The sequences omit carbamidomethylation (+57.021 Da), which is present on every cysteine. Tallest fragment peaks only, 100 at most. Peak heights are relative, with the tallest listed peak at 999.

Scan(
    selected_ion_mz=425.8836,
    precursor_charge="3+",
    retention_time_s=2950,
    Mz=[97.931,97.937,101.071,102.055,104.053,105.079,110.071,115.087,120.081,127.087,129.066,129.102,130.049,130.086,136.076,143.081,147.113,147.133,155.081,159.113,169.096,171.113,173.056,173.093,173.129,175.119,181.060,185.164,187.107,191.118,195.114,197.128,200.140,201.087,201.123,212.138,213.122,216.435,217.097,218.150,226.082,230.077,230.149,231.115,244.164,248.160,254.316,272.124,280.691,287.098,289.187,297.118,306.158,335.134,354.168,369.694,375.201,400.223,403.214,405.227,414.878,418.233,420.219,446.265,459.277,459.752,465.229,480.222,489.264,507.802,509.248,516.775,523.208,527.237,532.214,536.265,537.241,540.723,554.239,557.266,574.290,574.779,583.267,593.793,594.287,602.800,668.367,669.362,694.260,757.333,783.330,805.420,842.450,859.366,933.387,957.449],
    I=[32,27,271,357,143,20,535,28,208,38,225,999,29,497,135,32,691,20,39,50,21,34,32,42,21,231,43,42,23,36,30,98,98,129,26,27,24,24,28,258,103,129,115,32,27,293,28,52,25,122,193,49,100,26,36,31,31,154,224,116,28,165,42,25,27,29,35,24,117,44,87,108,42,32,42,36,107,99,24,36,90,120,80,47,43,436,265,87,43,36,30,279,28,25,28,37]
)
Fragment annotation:
  147.113 y1 +K
  248.160 y2 +T
  668.367 y6
  805.420 y7 +H
  403.214 y7 2+
  459.752 y8 2+ +L
  516.775 y9 2+ +N
  574.290 y10 2+ +D
  602.800 y11 2+ +G
  129.066 b2 +AG
  129.102 y1-H2O
  130.086 y1-NH3
  230.149 y2-H2O
  593.793 y11-H2O 2+
  594.287 y11-NH3 2+
  226.082 b3-H2O
  101.071 a2
  173.056 int(GD)
  173.129 int(TV-CO)
  201.123 int(TV)
  230.077 int(DN)
  287.098 int(GDN)
  480.222 int(DNLH)
  110.071 imm H
  136.076 imm Y
ID: AGDNLHGYTVTK (secure)
Elemental formula: C55H86N16O19 | Precursor mass error: +2.7 ppm | Explained intensity: 55% | Bond coverage: 8 of 11 | From protein: Presequence protease, mitochondrial (NEMVEDRAFT_v1g88690, A7RPA0) | Measured neutral mass: 1274.629 Da | Order not shown by the fragments: G7-V10

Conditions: Organism of origin: Nematostella vectensis. Digested with trypsin. Recorded with HCD fragmentation (instrument: Q Exactive).